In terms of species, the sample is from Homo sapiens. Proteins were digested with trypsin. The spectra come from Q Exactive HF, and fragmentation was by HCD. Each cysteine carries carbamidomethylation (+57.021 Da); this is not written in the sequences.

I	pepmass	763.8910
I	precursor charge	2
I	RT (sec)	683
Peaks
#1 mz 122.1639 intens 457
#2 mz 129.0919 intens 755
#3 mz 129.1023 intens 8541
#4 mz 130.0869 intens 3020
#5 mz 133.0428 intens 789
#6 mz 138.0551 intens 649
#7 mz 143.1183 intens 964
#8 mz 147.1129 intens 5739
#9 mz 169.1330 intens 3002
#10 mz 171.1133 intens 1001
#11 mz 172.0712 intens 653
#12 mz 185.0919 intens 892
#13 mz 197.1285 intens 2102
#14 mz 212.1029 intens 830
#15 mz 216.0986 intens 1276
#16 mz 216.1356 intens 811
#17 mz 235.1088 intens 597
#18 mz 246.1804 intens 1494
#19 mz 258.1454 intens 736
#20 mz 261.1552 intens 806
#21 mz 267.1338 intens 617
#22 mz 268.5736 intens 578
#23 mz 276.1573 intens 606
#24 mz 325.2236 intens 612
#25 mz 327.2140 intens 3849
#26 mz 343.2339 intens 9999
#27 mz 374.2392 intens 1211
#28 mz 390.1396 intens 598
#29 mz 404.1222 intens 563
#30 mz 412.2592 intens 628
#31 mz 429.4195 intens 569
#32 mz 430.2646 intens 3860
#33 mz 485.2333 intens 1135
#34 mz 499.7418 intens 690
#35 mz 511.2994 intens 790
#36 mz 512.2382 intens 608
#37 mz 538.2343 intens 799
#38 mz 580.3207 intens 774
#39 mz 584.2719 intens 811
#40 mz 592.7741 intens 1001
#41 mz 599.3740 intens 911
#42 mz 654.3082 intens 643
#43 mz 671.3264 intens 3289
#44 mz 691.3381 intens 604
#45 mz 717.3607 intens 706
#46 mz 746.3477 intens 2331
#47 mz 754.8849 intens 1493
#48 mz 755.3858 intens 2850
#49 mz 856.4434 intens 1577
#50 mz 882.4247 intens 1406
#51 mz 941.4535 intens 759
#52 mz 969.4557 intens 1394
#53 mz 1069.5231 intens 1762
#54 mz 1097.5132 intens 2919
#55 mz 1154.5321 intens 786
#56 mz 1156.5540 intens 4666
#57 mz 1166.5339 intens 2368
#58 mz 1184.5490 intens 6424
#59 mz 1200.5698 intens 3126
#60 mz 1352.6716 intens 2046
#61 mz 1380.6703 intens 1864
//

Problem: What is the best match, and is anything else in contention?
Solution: GLRPSCPNSQSPVK (99%)

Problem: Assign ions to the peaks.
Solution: 129.1023 [y1-H2O]; 130.0869 [y1-NH3]; 133.0428 [immonium C(cam)]; 143.1183 [a2]; 147.1129 [y1]; 169.1330 [PV-CO internal]; 171.1133 [b2]; 185.0919 [PS internal]; 197.1285 [PV internal]; 212.1029 [PN internal]; 216.0986 [SQ internal]; 246.1804 [y2]; 325.2236 [y3-H2O]; 327.2140 [b3]; 343.2339 [y3]; 412.2592 [y4-H2O]; 430.2646 [y4]; 485.2333 [b9^2]; 499.7418 [y9-H2O^2]; 511.2994 [b5]; 584.2719 [b11-NH3^2]; 592.7741 [b11^2]; 654.3082 [b6-NH3]; 671.3264 [b6]; 754.8849 [precursor-H2O^2]; 755.3858 [precursor-NH3^2]; 856.4434 [y8]; 882.4247 [b8]; 969.4557 [b9]; 1069.5231 [a10]; 1097.5132 [b10]; 1156.5540 [a11]; 1166.5339 [b11-H2O]; 1184.5490 [b11]; 1200.5698 [y11]; 1352.6716 [a13]; 1380.6703 [b13]

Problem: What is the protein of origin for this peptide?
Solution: von Willebrand factor (VWF, P04275), residues 1922 to 1935.

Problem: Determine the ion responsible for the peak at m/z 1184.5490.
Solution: The ion b11 accounts for m/z 1184.5490: the first 11 residues (GLRPSCPNSQS), charge 1+.

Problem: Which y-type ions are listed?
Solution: y1, y2, y3, y4, y8 and y11.